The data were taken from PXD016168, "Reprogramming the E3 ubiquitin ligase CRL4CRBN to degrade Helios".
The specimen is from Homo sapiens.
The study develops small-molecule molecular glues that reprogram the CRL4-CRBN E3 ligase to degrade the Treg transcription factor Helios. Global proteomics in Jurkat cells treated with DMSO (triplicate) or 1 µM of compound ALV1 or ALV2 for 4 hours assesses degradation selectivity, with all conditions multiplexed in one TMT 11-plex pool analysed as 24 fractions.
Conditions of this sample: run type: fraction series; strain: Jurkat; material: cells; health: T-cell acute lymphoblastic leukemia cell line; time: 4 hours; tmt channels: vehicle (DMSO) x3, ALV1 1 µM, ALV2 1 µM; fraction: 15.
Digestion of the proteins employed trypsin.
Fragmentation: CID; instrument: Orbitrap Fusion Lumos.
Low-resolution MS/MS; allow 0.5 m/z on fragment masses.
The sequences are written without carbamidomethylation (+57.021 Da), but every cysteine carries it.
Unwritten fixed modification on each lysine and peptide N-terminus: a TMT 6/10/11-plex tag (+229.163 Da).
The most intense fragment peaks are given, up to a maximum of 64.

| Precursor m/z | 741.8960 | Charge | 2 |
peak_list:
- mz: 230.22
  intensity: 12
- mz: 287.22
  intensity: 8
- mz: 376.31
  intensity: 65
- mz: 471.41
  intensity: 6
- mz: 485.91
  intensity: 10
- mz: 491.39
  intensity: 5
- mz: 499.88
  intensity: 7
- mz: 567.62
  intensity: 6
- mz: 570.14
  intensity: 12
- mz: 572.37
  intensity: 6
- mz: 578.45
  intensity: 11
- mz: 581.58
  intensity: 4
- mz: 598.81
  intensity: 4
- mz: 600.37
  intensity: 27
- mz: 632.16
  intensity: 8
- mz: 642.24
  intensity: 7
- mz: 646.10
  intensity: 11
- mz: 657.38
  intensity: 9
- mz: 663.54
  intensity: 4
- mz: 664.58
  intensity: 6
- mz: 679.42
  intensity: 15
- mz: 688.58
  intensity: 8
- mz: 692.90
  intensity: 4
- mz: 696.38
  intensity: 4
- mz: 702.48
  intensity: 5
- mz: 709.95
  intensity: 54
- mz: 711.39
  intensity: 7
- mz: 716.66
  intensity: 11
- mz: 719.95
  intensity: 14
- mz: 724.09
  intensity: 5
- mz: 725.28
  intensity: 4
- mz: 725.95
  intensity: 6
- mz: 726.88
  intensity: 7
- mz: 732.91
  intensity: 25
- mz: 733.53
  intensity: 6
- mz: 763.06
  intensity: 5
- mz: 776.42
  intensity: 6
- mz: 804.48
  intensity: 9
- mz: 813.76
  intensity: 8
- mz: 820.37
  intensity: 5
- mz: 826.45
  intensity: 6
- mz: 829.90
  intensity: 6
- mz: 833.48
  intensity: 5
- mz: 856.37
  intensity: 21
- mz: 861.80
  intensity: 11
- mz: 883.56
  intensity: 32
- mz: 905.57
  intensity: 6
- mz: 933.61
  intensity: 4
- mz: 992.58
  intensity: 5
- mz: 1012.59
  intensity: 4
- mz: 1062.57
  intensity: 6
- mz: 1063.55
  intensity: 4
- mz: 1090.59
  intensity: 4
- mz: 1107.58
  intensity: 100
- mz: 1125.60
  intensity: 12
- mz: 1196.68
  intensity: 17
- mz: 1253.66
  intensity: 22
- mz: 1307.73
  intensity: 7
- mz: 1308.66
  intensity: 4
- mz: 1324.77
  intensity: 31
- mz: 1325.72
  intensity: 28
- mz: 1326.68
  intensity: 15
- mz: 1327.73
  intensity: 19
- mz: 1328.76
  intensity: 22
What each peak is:
ion	m/z
y1 +K	376.31
y2 +D	491.39
y3 +S	578.45
y4 +T	679.42
y5 +F	826.45
y6 +G	883.56
y7 +E	1012.59
y9 +PS	1196.68
y9^2	598.81
b1 +G	287.22
b3 +PS	471.41
b4 +E	600.37
b5 +G	657.38
b6 +F	804.48
b7 +T	905.57
b8 +S	992.58
b9 +D	1107.58
b9-NH3	1090.59
a4	572.37
prec-H2O^2	732.91
Potential peptides: {"GPSEGFTSDK": "confident, 99%"}
Chemical formula: C59[13C]8H105N13[15N]2O22
Calculated monoisotopic mass: 1481.7768 Da
Precursor mass error: +0.5 ppm
From protein: Zinc finger protein 106 (ZNF106, Q9H2Y7)
Position in protein: 296-305
Taxon: Homo sapiens
Neutral mass: 1481.777 Da
Order taken from the database: P2-S3